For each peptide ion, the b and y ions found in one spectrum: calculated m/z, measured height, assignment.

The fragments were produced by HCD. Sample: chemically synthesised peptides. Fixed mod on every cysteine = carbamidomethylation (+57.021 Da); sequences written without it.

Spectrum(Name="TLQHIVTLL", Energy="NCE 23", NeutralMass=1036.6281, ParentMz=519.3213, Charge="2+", peaks={132.102: (73, "y1"), 215.139: (36, "b2"), 245.186: (51, "y2"), 346.234: (19, "y3"), 346.708: (3, "b6^2+"), 397.232: (25, "b7^2+"), 453.774: (35, "b8^2+"), 480.257: (6, "b4"), 593.341: (19, "b5"), 692.409: (62, "b6"), 695.445: (2, "y6"), 793.457: (100, "b7"), 823.504: (12, "y7"), 906.541: (62, "b8")})

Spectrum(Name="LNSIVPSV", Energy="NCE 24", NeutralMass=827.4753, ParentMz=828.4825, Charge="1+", peaks={228.134: (2, "b2"), 302.171: (67, "y3"), 315.166: (8, "b3"), 401.239: (20, "y4"), 428.250: (26, "b4"), 527.319: (100, "b5"), 601.356: (2, "y6"), 624.372: (4, "b6"), 711.404: (4, "b7")})

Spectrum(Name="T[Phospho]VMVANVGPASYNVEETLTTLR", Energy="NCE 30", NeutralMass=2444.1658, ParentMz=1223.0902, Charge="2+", peaks={175.119: (16, "y1"), 281.090: (8, "b2"), 288.203: (7, "y2"), 389.251: (15, "y3"), 412.130: (21, "b3"), 490.298: (20, "y4"), 511.199: (7, "b4"), 603.382: (12, "y5"), 704.430: (17, "y6"), 795.347: (5, "b7"), 797.410: (20, "y14^2+"), 825.920: (17, "y15^2+"), 833.473: (18, "y7"), 875.455: (5, "y16^2+"), 932.476: (6, "y17^2+"), 962.515: (28, "y8"), 1061.584: (14, "y9"), 1175.627: (29, "y10"), 1338.690: (20, "y11"), 1425.722: (25, "y12"), 1496.759: (6, "y13"), 1593.812: (44, "y14"), 1650.833: (100, "y15"), 1749.902: (11, "y16"), 1863.945: (7, "y17")})

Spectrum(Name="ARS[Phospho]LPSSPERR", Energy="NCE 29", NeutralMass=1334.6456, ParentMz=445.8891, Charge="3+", peaks={166.114: (99, "y2^2+"), 175.119: (37, "y1"), 228.146: (14, "b2"), 279.161: (44, "y4^2+"), 322.677: (19, "y5^2+"), 331.220: (8, "y2"), 366.193: (7, "y6^2+"), 395.144: (16, "b3"), 414.720: (100, "y7^2+"), 460.263: (7, "y3"), 471.262: (57, "y8^2+"), 508.228: (5, "b4"), 557.315: (28, "y4"), 581.274: (8, "b10^2+"), 644.347: (7, "y5"), 692.313: (5, "b6"), 731.379: (6, "y6"), 1005.440: (8, "b9")})

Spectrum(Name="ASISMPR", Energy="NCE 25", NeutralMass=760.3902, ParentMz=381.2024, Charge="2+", peaks={159.076: (11, "b2"), 175.119: (3, "y1"), 272.172: (8, "y2"), 302.168: (8, "y5^2+"), 345.684: (2, "y6^2+"), 359.193: (1, "b4"), 403.212: (13, "y3"), 490.244: (100, "y4"), 603.328: (37, "y5"), 690.360: (11, "y6")})

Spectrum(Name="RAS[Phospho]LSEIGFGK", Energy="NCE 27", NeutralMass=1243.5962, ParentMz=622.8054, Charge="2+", peaks={147.113: (35, "y1"), 204.134: (100, "y2"), 228.146: (33, "b2"), 351.203: (35, "y3"), 395.144: (3, "b3"), 408.224: (74, "y4"), 447.708: (5, "b8^2+"), 508.228: (6, "b4"), 521.308: (54, "y5"), 650.351: (9, "y6"), 724.303: (29, "b6"), 737.383: (21, "y7"), 837.387: (38, "b7"), 850.467: (39, "y8"), 894.408: (49, "b8"), 1017.465: (13, "y9"), 1041.476: (45, "b9"), 1098.498: (24, "b10")})